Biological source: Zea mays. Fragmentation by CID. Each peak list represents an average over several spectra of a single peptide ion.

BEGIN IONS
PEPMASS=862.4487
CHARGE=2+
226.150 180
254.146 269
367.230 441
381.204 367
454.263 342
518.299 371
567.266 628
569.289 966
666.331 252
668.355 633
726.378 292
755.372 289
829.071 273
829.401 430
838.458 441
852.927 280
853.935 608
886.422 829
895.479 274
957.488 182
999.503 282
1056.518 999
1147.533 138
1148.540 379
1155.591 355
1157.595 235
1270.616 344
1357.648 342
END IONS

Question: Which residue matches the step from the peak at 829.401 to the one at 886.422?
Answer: The spacing of 57.021 matches glycine (G), whose residue mass is 57.021.

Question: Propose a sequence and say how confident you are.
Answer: PGVLSDVGLGYVGEFSK - firm

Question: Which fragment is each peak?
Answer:
ion	m/z
a3	226.150
b3	254.146
b4	367.230
y3	381.204
b5	454.263
y5	567.266
b6	569.289
y6	666.331
b7	668.355
y7	829.401
b9	838.458
p-NH3++	853.935
y8	886.422
b10	895.479
y9	999.503
y10	1056.518
y11	1155.591
b12	1157.595
y12	1270.616
y13	1357.648

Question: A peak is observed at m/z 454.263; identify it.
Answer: You are looking at b5 at m/z 454.263, which corresponds to the first 5 residues (PGVLS), charge 1+.

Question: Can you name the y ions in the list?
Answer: y3, y5, y6, y7, y8, y9, y10, y11, y12 and y13.

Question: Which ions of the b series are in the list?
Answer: b3, b4, b5, b6, b7, b9, b10 and b12.

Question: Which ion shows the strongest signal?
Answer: Peak at m/z 1056.518, assigned y10: the last 10 residues (GLGYVGEFSK), charge 1+.